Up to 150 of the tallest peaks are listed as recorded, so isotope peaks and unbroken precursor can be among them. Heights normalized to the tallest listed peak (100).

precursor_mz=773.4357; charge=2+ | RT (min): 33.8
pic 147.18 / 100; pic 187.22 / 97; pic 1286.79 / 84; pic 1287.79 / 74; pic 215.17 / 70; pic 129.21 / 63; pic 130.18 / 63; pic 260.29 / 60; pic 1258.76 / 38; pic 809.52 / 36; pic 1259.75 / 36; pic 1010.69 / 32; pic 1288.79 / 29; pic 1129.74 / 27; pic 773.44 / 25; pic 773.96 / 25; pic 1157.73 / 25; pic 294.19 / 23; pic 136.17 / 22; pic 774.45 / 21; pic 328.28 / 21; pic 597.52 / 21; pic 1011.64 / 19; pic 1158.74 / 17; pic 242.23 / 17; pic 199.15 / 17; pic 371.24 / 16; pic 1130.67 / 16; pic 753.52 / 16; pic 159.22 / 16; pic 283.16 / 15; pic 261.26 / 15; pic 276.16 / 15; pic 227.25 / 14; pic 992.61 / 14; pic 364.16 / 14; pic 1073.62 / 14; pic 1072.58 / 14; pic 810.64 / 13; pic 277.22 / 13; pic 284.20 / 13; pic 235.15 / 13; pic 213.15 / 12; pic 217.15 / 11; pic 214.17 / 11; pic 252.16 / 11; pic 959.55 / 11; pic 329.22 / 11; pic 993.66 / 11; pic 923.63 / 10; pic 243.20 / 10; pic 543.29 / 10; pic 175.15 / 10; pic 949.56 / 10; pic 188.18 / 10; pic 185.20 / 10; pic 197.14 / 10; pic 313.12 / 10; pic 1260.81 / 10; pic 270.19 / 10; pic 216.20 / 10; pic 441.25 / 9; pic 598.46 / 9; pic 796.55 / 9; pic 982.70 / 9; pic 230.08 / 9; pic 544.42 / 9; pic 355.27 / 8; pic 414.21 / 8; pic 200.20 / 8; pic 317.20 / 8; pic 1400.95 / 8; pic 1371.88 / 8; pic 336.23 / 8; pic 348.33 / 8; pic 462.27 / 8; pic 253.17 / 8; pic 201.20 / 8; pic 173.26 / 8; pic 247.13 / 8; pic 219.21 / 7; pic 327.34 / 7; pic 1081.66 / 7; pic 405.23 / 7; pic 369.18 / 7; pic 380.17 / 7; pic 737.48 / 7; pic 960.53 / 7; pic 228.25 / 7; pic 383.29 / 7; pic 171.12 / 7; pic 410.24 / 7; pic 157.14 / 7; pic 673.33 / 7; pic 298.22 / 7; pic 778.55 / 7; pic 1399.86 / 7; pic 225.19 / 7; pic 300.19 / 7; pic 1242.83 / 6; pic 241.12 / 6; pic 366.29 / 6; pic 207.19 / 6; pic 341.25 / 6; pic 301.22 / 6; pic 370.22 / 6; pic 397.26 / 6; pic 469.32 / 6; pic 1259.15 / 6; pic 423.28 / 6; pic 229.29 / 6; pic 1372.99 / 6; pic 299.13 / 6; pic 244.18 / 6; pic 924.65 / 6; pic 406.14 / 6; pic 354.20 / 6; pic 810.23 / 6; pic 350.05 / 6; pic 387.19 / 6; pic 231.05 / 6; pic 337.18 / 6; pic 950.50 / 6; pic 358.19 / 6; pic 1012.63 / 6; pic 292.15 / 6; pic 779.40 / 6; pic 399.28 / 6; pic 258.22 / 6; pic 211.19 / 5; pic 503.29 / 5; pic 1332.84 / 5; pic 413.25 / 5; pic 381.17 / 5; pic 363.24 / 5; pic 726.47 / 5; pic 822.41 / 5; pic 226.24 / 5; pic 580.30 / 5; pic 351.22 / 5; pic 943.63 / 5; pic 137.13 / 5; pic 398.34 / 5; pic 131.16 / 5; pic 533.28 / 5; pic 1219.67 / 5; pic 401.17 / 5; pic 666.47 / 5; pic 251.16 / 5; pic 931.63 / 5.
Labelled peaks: 147.18 (y1+), 187.22 (a2+), 1286.79 (b11+), 1287.79 (b11+ isotope), 215.17 (b2+), 129.21 (y1-H2O+), 260.29 (y2+), 809.52 (b7+), 1010.69 (b9+), 1129.74 (a10+), 1157.73 (b10+), 328.28 (b3+), 597.52 (b5+), 1011.64 (b9+ isotope), 1158.74 (b10+ isotope), 242.23 (y2-H2O+), 992.61 (b9-H2O+), 923.63 (b8+), 949.56 (y8+), 197.14 (b2-H2O+), 441.25 (b4+), 598.46 (b5+ isotope), 982.70 (a9+), 1371.88 (a12+), 737.48 (y6+), 1399.86 (b12+), 924.65 (b8+ isotope), 950.50 (y8+ isotope), 931.63 (y8-H2O+)
Match: TLIIRPDNSFEIK (prob. 99%)
Elemental formula: C70H116N18O21
Calculated monoisotopic mass: 1544.8562 Da
Precursor mass error: +0.4 ppm
Share of listed intensity explained: 42%
Protein match: Calnexin isoform X1 (552528, A0A7M7GL57)
Taxon: Apis mellifera
Neutral mass: 1544.857 Da
Cleavage: one end was not made by the enzyme
Order not fixed by the main ion series: T1-L2, P6-D7

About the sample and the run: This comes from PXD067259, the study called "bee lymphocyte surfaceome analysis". Organism of origin: Apis mellifera. Experimental condition: material: hemocytes; extract: cell-surface tryptic shaving peptides. The protease used was trypsin. Instrument = Orbitrap Exploris 240; fragmentation = HCD. Fragment tolerance: 0.5 m/z.